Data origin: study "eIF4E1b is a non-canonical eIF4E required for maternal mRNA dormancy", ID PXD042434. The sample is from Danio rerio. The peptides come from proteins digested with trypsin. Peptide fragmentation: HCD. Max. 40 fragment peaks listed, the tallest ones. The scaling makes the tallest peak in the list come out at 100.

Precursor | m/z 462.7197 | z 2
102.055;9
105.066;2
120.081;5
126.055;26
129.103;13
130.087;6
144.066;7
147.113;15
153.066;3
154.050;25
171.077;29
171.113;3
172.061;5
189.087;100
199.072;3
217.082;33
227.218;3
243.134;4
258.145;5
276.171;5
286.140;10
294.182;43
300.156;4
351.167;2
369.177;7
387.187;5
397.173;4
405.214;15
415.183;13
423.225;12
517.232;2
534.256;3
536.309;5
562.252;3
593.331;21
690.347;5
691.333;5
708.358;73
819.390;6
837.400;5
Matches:
1. SEN[Deamidated]GLEFK | confident, 99%
Mass error: +1.3 ppm; Bonds covered: 7 of 7; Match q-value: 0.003; From protein: Non-selective voltage-gated ion channel VDAC1 (vdac1, Q6NWC1); Protein positions: 35-42; Precursor neutral mass: 923.425 Da; Order taken from the database: none
Marked peaks: a2+ 189.09, y6+ 708.36, y2+ 294.18, b2+ 217.08, y5+ 593.33, y1+ 147.11, y3-H2O+ 405.21, int EN[Deamidated]GL 415.18, y1-H2O+ 129.10, y3+ 423.23, int N[Deamidated]GL 286.14, Imm-E 102.06, y7-H2O+ 819.39, y1-NH3+ 130.09, y2-H2O+ 276.17, y6-H2O+ 690.35, Imm-F 120.08, y4+ 536.31, y7+ 837.40, y6-NH3+ 691.33, int LE 243.13, int GLE 300.16, int GL 171.11, b2-H2O+ 199.07